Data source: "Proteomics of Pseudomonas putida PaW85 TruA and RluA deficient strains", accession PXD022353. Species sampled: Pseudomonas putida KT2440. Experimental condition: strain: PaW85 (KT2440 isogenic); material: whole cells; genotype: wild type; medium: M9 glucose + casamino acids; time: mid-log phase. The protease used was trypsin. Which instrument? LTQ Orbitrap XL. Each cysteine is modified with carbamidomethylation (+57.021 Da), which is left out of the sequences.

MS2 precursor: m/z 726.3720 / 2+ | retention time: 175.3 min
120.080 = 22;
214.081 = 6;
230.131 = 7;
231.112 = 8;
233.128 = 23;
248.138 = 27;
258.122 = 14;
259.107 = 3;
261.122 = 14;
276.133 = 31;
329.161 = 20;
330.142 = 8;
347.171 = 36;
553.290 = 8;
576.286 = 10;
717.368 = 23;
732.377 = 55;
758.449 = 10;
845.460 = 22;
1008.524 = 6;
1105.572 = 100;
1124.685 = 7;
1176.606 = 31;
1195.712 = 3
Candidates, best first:
1. QFAPYIGVTWNR (confident, 99%)
Error: -4.3 ppm | Explained intensity: 92% | Bond coverage: 6 of 11 | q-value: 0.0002 | Protein: Copper resistance protein B (copB-II, Q88C04) | Precursor neutral mass: 1450.729 Da
Explained peaks:
120.080 = 22 "immonium F";
214.081 = 6 "?";
230.131 = 7 "?";
231.112 = 8 "?";
233.128 = 23 "int PY-CO";
248.138 = 27 "a2";
258.122 = 14 "b2-H2O";
259.107 = 3 "b2-NH3";
261.122 = 14 "int PY";
276.133 = 31 "b2";
329.161 = 20 "b3-H2O";
330.142 = 8 "b3-NH3";
347.171 = 36 "b3";
553.290 = 8 "y9(2+)";
576.286 = 10 "y4";
717.368 = 23 "precursor-H2O(2+)";
732.377 = 55 "y6";
758.449 = 10 "?";
845.460 = 22 "y7";
1008.524 = 6 "y8";
1105.572 = 100 "y9";
1124.685 = 7 "?";
1176.606 = 31 "y10";
1195.712 = 3 "?"